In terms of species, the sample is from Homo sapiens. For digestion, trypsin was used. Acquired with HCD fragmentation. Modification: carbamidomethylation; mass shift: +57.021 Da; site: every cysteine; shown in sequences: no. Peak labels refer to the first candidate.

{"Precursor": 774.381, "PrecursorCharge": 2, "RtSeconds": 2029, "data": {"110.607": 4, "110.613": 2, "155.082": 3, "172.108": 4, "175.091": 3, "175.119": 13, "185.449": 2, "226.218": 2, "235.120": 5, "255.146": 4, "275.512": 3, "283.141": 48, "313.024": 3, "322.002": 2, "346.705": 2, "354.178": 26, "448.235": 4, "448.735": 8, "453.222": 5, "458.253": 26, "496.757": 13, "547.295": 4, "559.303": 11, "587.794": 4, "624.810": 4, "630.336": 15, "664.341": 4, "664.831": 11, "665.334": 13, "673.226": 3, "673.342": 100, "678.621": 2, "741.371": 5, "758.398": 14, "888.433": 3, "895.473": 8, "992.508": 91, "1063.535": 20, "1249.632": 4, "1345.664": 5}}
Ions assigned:
* 175.119 = y1 +R
* 458.253 = y3 +PW
* 559.303 = y4 +T
* 630.336 = y5 +A
* 758.398 = y6 +Q
* 448.235 = y7²⁺ +H
* 992.508 = y8 +P
* 496.757 = y8²⁺
* 1063.535 = y9 +A
* 624.810 = y11²⁺ +GQ
* 1345.664 = y12 +P
* 673.342 = y12²⁺
* 741.371 = y6-NH3
* 587.794 = y10-NH3²⁺
* 664.341 = y12-H2O²⁺
* 664.831 = y12-NH3²⁺
* 175.091 = a2
* 155.082 = int(PG)
* 235.120 = int(PH)
* 283.141 = int(PGQ)
* 354.178 = int(APGQ)
* 665.334 = y12-NH3²⁺ iso1
First choice: MAPGQAPHQATPWR (high, 99%)
Modified residues: none; Formula: C68H102N22O18S; Backbone bonds with an ion: 10 of 13; Protein: Protein phosphatase 1 regulatory subunit 15A (PPP1R15A, O75807); Position in protein: 1-14; Species: Homo sapiens; Neutral mass: 1546.747 Da; Order not fixed by the main ion series: M1-A2, G4-Q5, P12-W13